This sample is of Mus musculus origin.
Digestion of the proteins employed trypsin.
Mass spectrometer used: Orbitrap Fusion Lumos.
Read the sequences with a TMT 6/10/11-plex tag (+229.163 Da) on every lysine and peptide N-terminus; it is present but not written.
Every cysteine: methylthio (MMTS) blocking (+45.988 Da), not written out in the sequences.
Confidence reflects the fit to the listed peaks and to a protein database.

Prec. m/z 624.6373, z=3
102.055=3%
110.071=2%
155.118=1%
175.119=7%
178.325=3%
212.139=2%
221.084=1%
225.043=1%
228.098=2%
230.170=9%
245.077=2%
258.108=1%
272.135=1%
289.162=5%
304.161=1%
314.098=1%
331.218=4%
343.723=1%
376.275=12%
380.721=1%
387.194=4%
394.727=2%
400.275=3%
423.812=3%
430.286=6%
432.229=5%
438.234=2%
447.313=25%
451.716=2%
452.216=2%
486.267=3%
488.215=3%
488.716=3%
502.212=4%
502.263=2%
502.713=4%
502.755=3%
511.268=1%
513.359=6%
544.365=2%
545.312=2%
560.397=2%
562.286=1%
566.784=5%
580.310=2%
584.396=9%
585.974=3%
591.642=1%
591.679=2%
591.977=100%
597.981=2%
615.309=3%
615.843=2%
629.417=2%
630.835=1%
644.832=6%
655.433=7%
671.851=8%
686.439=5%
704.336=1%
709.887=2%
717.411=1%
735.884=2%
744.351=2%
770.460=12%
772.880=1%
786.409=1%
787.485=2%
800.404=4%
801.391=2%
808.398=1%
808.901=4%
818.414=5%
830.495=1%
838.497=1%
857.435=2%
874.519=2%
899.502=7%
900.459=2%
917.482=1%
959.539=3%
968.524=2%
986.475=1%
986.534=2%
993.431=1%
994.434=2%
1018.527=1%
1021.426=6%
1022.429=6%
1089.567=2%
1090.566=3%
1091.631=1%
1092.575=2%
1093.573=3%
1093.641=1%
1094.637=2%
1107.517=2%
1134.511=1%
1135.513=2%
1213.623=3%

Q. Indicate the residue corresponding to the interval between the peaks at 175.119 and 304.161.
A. The two peaks differ by 129.042; this matches glutamate (E), residue mass 129.043.

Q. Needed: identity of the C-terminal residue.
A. R, that is, arginine.

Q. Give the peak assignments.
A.
102.055: immonium E
175.119: y1
230.170: tag ion
304.161: y2
394.727: b5^2+
432.229: b2
486.267: y4-H3PO4
545.312: b3
580.310: b8^2+
591.977: precursor-H3PO4^3+
615.309: y5-H3PO4
644.832: b9^2+
671.851: y11-H3PO4^2+
735.884: b11-H3PO4^2+
744.351: y6-H3PO4
800.404: b12-H3PO4^2+
857.435: y7-H3PO4
900.459: b6-NH3
917.482: b6
986.475: y8-H3PO4

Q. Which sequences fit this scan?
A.
#1 SDLSRELEEIS[Phospho]ER [secure, 99%]